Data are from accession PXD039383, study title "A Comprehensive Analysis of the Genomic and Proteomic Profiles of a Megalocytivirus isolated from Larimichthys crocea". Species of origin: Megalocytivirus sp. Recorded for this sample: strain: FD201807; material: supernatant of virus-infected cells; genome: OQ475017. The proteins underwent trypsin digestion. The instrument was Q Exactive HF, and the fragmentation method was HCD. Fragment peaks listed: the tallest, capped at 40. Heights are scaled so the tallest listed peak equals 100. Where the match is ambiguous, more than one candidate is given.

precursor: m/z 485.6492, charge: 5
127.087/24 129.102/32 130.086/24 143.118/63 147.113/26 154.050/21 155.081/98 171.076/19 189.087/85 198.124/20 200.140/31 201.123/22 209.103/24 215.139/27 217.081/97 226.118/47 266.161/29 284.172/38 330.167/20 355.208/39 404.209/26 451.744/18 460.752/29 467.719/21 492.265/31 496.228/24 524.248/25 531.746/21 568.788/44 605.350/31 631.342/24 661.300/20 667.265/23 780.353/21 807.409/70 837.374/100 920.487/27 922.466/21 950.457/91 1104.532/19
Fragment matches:
127.087  int PG-CO
129.102  y1-H2O
130.086  y1-NH3
147.113  y1
155.081  int PG
189.087  int SE-CO
200.140  a2
201.123  int LS
209.103  int HA
217.081  int SE
226.118  int PGA
266.161  y2-H2O
284.172  y2
330.167  int LSE
355.208  y3
404.209  y7^2+
451.744  y8-H2O^2+
460.752  y8^2+
492.265  y4
568.788  y10^2+
605.350  y5
807.409  y7
837.374  b7
920.487  y8
922.466  a8
950.457  b8
1104.532  b10
Possible peptides:
* (+57.02)-AVEHLDDLPGALSELSDLHAHK 20%
* AVEH(+57.02)LDDLPGALSELSDLHAHK 20%
* AVEHLD(+57.02)DLPGALSELSDLHAHK 15%
* AVEHLDD(+57.02)LPGALSELSDLHAHK 15%
Same sequence; the site is what is uncertain.